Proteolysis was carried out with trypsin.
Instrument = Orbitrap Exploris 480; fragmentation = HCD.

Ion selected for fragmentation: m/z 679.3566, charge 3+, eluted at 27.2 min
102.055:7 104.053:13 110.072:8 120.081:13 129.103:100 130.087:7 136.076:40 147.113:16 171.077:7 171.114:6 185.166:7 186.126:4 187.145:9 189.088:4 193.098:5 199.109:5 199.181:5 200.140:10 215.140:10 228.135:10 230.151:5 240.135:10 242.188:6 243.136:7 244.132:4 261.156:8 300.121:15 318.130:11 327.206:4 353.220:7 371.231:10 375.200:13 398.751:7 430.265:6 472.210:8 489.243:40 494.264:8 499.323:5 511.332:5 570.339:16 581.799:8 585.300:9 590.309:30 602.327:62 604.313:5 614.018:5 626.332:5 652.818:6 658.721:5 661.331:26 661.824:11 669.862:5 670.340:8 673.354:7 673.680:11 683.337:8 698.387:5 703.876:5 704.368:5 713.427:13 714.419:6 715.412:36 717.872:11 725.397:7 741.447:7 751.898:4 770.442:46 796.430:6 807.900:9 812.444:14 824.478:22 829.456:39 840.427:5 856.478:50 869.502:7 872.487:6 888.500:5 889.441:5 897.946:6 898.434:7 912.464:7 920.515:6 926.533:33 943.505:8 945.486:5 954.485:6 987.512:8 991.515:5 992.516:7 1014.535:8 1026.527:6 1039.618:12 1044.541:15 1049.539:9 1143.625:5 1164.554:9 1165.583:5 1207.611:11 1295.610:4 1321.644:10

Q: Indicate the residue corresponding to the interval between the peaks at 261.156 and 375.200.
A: The two peaks differ by 114.044; this matches asparagine (N), residue mass 114.043.

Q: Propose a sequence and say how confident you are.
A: KLEKLEMDGYNLLNNNK (very strong, 99%)

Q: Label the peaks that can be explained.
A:
y1-H2O	129.103
y5	602.327
imm Y	136.076
y4	489.243
y7	829.456
y6	715.412
b11(2+)	661.331
y1	147.113
b9	1044.541
y3	375.200
imm M	104.053
b12(2+)	717.872
b10	1207.611
parent-NH3(3+)	673.680
int(LE-CO)	215.140
int(NL)	228.135
b3	371.231
int(NL-CO)	200.140
b11	1321.644
y10	1164.554
y9	1049.539
y5-NH3	585.300
b8(2+)	494.264
y4-NH3	472.210
b8	987.512
y2	261.156
imm E	102.055
parent-H2O(3+)	673.354
y8	992.516
b6	741.447
y1-NH3	130.087
int(LE)	243.136
b3-H2O	353.220
b11-NH3(2+)	652.818
b2	242.188
y16(2+)	954.485
b7	872.487
y15(2+)	897.946
b9-H2O	1026.527
y15-NH3(2+)	889.441
b16(2+)	945.486
b10(2+)	604.313
b4	499.323
y6-NH3	698.387
y2-NH3	244.132
y11	1295.610
Apparently also in the isolation window: TSELGVGPVDAALK [z=2] - b2 189.088, b3 318.130, y8 770.442, y10 926.533, y11 1039.618